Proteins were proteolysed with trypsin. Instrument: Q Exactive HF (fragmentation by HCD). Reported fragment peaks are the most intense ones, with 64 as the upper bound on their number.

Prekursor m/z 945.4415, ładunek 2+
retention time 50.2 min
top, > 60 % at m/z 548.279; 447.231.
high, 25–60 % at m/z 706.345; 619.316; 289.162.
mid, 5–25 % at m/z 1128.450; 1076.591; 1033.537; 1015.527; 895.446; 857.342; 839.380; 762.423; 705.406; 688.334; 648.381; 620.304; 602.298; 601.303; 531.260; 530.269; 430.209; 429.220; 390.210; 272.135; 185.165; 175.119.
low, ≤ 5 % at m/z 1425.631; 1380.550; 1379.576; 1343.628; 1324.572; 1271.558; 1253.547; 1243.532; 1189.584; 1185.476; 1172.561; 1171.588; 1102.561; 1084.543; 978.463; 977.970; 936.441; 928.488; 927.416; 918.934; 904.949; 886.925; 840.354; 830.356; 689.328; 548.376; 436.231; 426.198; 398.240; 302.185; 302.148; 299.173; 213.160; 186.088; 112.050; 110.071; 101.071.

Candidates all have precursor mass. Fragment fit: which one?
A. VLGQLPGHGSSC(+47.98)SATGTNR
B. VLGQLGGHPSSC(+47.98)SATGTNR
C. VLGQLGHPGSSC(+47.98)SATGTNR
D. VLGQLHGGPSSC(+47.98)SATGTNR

D

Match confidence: 0.90
Identified fragments: [(101.071, "immonium Q"), (110.071, "immonium H"), (175.119, "y(1)"), (185.165, "a(2)"), (186.088, "int GQ"), (213.160, "b(2)"), (272.135, "y(2)-NH3"), (289.162, "y(2)"), (299.173, "int LGQ"), (390.210, "y(3)"), (398.240, "b(4)"), (429.220, "y(4)-H2O"), (430.209, "y(4)-NH3"), (436.231, "int GQLH"), (447.231, "y(4)"), (530.269, "y(5)-H2O"), (531.260, "y(5)-NH3"), (548.279, "y(5)"), (601.303, "y(6)-H2O"), (602.298, "y(6)-NH3"), (619.316, "y(6)"), (648.381, "b(6)"), (688.334, "y(7)-H2O"), (689.328, "y(7)-NH3"), (705.406, "b(7)"), (706.345, "y(7)"), (762.423, "b(8)"), (830.356, "y(17)-H2O++"), (857.342, "y(8)"), (928.488, "b(10)-H2O"), (936.441, "precursor-H2O++"), (1015.527, "b(11)-H2O"), (1033.537, "b(11)"), (1128.450, "y(11)"), (1185.476, "y(12)"), (1253.547, "b(13)-H2O"), (1271.558, "b(13)"), (1379.576, "y(14)"), (1425.631, "b(15)-H2O")]